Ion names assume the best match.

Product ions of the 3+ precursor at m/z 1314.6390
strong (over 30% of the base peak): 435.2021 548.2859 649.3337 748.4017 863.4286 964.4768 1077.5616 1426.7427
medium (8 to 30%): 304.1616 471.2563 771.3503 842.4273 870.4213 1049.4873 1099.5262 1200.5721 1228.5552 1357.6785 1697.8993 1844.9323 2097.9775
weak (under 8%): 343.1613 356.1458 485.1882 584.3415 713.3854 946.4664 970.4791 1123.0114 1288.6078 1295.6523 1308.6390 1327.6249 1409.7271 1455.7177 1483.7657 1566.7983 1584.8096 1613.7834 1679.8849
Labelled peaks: 304.16 is y2 +ER, 435.20 is y3 +M, 548.29 is y4 +I, 649.33 is y5 +T, 748.40 is y6 +V, 863.43 is y7 +D, 964.48 is y8 +T, 1077.56 is y9 +L, 1228.56 is y10 +C[Trioxidation], 1327.62 is y11 +V, 1455.72 is y12 +K, 1613.78 is y14 +SA, 2097.98 is y18, 1049.49 is y18^2, 1123.01 is y19^2 +M[Oxidation], 471.26 is b4, 584.34 is b5 +I, 713.39 is b6 +E, 842.43 is b7 +E, 970.48 is b8 +Q, 1099.53 is b9 +E, 1200.57 is b10 +T, 1426.74 is b12 +LL, 1483.77 is b13 +G, 1584.81 is b14 +T, 1697.90 is b15 +I, 1844.93 is b16 +M[Oxidation], 1357.68 is b24^2, 946.47 is y8-18, 1295.65 is b11-18, 1409.73 is b12-17, 1566.80 is b14-18, 1679.88 is b15-18, 1308.64 is prec-18^3, 343.16 is int(NDI), 356.15 is int(PEE), 485.19 is int(PEEE)
Peptide candidates:
  LKNDIEEQETLLGTIM[Oxidation]PEEESAKVC[Trioxidation]LTDVTIMER [0.90]
PTMs: oxidation on M16 and trioxidation on C25 | Elemental formula: C164H277N41O64S3 | Mass error: +2.8 ppm | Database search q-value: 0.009 | Protein: DNA repair protein RAD50 (RAD50, Q92878) | Protein's organism: Homo sapiens | Order taken from the database: L1-D4, P17-E20, S21-A22, E33-R34

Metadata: organism=Homo sapiens. Peptides were produced with trypsin as the protease. The spectra were recorded on Orbitrap Exploris 480. The peak lists were processed by MaxQuant, which moves fragments of known charge to their 1+ m/z.